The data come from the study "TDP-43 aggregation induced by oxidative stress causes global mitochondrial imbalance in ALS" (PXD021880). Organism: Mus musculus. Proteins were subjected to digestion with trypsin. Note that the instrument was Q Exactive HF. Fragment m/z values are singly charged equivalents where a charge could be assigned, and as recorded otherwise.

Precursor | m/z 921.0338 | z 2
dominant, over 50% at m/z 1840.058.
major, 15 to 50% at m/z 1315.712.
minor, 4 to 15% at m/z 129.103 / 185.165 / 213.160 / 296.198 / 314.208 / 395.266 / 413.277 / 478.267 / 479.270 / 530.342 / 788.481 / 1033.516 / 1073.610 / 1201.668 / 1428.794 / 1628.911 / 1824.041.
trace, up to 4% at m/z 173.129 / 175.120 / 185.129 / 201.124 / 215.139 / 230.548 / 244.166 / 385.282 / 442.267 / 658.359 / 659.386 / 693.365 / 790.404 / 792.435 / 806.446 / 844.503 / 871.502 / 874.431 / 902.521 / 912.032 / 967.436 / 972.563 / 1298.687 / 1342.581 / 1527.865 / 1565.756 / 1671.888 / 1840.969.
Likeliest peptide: VLTVINQTQK(+57.02)ENLRK (confidence 85%)
Mods: carbamidomethylation on K10
Elemental formula: C79H141N25O25
Mass error: +0.0 ppm
From protein: Large ribosomal subunit protein uL29 (Rpl35, Q6ZWV7)
Protein positions: 57-71
Taxon: Mus musculus
Identified fragments: 530.342: y4, 659.386: y5, 844.503: y6, 972.563: y7, 1073.610: y8, 1201.668: y9, 1315.712: y10, 658.359: y10++, 1428.794: y11, 1527.865: y12, 1628.911: y13, 871.502: y14++, 213.160: b2, 314.208: b3, 413.277: b4, 129.103: y1-H2O, 478.267: y7-NH3++, 1298.687: y10-NH3, 806.446: y13-NH3++, 296.198: b3-H2O, 395.266: b4-H2O, 185.165: a2, 385.282: a4, 912.032: parent-H2O++, 173.129: internal TV-CO, 201.124: internal TV, 215.139: internal LT